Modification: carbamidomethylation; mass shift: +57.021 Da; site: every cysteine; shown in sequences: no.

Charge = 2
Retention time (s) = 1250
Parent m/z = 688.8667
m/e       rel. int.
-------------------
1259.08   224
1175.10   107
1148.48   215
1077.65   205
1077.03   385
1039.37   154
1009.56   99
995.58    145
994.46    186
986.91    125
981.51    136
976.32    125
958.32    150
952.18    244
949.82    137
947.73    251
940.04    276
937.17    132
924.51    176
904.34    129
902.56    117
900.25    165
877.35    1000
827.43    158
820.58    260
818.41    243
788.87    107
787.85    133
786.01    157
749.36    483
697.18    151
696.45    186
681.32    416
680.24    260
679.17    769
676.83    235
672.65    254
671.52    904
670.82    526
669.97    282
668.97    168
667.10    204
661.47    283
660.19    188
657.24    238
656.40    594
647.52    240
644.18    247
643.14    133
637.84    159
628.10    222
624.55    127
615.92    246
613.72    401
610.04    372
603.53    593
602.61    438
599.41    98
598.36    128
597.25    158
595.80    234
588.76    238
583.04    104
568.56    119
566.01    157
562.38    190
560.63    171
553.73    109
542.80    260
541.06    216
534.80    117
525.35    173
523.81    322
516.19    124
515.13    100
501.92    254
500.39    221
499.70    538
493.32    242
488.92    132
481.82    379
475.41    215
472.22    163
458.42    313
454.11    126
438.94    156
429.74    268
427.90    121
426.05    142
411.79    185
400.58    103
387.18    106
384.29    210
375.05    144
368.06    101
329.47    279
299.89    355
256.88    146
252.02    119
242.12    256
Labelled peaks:
ion	m/z
y6	749.36
y8 +GA	877.35
y9 +V	976.32
y9^2+	488.92
y10 +T	1077.65
y11 +A	1148.48
b3 +VEA	299.89
b11	1039.37
a5	472.22
Top candidate: VEATVGAPQVSYR
Assignment confidence: 99%
Modifications: none
Molecular formula: C60H97N17O20
Calculated mass: 1375.7096 Da
Precursor error: +6.7 ppm
Matched intensity: 12%
Bonds covered: 6 of 12
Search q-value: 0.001
Protein match: Elongation factor G (fusA, A0A2T5IP98)
Protein's organism: Trichococcus patagoniensis
Precursor neutral mass: 1375.719 Da
Stretches of unproven order: V1-E2, G6-A7, P8-S11, Y12-R13

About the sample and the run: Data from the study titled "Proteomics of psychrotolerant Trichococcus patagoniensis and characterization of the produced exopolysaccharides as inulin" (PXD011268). Source organism: Trichococcus patagoniensis. Experimental condition: strain: DSM 18806T; material: cells; treatment: growth at 0 °C; extract: French press lysate, in-gel tryptic digest; fraction: gel slice b. The digest was prepared with trypsin. Instrument: LTQ Orbitrap, CID. Expect fragment mass errors of up to 0.5 m/z.